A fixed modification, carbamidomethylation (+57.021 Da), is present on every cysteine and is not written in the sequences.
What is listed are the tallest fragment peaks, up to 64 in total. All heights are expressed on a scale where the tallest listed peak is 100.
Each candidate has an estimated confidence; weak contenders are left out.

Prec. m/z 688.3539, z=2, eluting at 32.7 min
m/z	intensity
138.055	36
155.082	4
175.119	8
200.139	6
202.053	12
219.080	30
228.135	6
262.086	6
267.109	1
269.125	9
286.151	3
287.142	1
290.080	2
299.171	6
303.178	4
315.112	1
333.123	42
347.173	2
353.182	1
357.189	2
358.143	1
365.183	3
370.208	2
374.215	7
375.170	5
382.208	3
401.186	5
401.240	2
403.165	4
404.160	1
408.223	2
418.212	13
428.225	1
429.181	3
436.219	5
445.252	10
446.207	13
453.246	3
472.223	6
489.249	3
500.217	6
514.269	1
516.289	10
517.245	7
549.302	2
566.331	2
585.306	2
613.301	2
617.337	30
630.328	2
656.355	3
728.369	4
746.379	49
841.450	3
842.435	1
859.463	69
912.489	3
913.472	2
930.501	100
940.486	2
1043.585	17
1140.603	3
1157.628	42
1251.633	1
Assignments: 175.119 = y1, 303.178 = y2, 374.215 = y3, 445.252 = y4, 516.289 = y5, 617.337 = y6, 746.379 = y7, 859.463 = y8, 930.501 = y9, 1043.585 = y10, 1157.628 = y11, 219.080 = b2, 333.123 = b3, 446.207 = b4, 517.245 = b5, 630.328 = b6, 286.151 = y2-NH3, 357.189 = y3-NH3, 428.225 = y4-NH3, 728.369 = y7-H2O, 365.183 = y7-NH3²⁺, 841.450 = y8-H2O, 842.435 = y8-NH3, 912.489 = y9-H2O, 913.472 = y9-NH3, 1140.603 = y11-NH3, 155.082 = b2-CH4SO, 269.125 = b3-CH4SO, 315.112 = b3-H2O, 382.208 = b4-CH4SO, 429.181 = b4-NH3, 453.246 = b5-CH4SO, 500.217 = b5-NH3, 566.331 = b6-CH4SO, 613.301 = b6-NH3, 418.212 = a4, 489.249 = a5, 656.355 = prec-CH4SO²⁺, 200.139 = int(NL-CO), 228.135 = int(NL), 262.086 = int(M[Oxidation]N), 299.171 = int(NLA), 375.170 = int(M[Oxidation]NL)
Possible identities:
1. AM[Oxidation]NLALETAAAQR (99%)
Formula: C56H98N18O20S; Calculated monoisotopic mass: 1374.6925 Da; Intensity explained: 85%; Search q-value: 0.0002; From protein: Disks large-associated protein 2 (Dlgap2, Q8BJ42); Protein's organism: Mus musculus

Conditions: The origin of the sample is Mus musculus. Recorded for this sample: genotype: PSD95-GFP knock-in, Cre in vGAT inhibitory neurons; neuron type: inhibitory; extract: GFP nanobody pull-down of PSD95 complexes. Peptides were generated by digestion with trypsin. MS/MS on LTQ, fragmentation by HCD.